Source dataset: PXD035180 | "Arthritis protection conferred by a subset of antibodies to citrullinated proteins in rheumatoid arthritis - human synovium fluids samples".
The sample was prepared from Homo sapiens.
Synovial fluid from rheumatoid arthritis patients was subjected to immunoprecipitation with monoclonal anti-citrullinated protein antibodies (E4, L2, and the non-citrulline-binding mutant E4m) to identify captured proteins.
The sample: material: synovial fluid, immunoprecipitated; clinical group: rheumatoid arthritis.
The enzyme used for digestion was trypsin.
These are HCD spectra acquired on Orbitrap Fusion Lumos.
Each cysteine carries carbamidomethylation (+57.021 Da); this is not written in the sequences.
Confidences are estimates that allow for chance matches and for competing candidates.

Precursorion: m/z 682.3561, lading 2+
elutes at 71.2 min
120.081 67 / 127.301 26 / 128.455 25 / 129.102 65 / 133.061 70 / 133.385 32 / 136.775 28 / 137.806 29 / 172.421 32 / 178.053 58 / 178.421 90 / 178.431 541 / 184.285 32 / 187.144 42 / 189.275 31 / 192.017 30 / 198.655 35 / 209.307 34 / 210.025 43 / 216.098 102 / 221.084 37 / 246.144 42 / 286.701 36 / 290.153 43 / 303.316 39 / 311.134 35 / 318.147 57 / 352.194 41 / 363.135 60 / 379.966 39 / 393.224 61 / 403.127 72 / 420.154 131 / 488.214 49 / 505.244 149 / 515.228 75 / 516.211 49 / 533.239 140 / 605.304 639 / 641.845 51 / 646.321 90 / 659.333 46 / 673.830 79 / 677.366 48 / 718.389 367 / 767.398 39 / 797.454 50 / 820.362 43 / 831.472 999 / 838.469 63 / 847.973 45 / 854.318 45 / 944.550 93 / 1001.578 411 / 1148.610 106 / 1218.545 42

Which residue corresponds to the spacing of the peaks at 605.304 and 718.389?
Delta = 113.085; match: leucine or isoleucine (L/I) (residue mass 113.084).

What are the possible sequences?
TNM[Oxidation]GIIIPDFAR (confidence 99%)

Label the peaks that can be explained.
120.081 imm(F) | 216.098 b_2 | 318.147 int M[Oxidation]GI | 363.135 b_3 | 393.224 y_3 | 403.127 b_4-NH3 | 420.154 b_4 | 505.244 a_5 | 515.228 b_5-H2O | 516.211 b_5-NH3 | 533.239 b_5 | 605.304 y_5 | 646.321 b_6 | 718.389 y_6 | 831.472 y_7 | 944.550 y_8 | 1001.578 y_9 | 1148.610 y_10

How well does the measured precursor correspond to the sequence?
The calculated m/z is 682.3556, so the error is +0.8 ppm.

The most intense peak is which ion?
m/z 831.472 represents y_7, namely the last 7 residues (IIPDFAR), charge 1+.

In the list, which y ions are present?
y3, y5, y6, y7, y8, y9 and y10.

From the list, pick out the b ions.
b2, b3, b4, b5 and b6.